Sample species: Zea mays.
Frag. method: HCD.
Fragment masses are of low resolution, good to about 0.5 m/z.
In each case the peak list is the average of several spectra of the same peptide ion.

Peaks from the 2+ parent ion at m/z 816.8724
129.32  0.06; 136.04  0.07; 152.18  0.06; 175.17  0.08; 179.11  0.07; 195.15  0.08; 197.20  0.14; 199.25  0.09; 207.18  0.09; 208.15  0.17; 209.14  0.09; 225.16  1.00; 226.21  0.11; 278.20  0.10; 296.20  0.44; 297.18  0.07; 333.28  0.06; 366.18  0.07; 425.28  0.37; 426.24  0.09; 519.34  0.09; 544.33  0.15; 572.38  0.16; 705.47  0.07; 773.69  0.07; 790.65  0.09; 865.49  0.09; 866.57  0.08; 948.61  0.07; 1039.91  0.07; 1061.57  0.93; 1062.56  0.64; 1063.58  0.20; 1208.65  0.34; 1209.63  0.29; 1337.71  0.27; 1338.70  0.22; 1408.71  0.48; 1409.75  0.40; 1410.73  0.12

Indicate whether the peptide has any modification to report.
Yes. Reportable: carbamidomethylation on C8.

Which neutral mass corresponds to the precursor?
1631.730 Da, which is the difference m/z − 1.00728 multiplied by 2.

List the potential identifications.
- SHAEFPVC(cam)WWTGR 0.99

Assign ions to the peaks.
175.17: y1; 197.20: a2; 207.18: b2-H2O; 208.15: b2-NH3; 225.16: b2; 278.20: b3-H2O; 296.20: b3; 333.28: y3; 425.28: b4; 426.24: b4 M+1; 519.34: y4; 544.33: a5; 572.38: b5; 705.47: y5; 773.69: y12++; 865.49: y6; 1061.57: y8; 1062.56: y8 M+1; 1208.65: y9; 1209.63: y9 M+1; 1337.71: y10; 1338.70: y10 M+1; 1408.71: y11; 1409.75: y11 M+1

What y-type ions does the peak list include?
y1, y3, y4, y5, y6, y8, y9, y10, y11 and y12.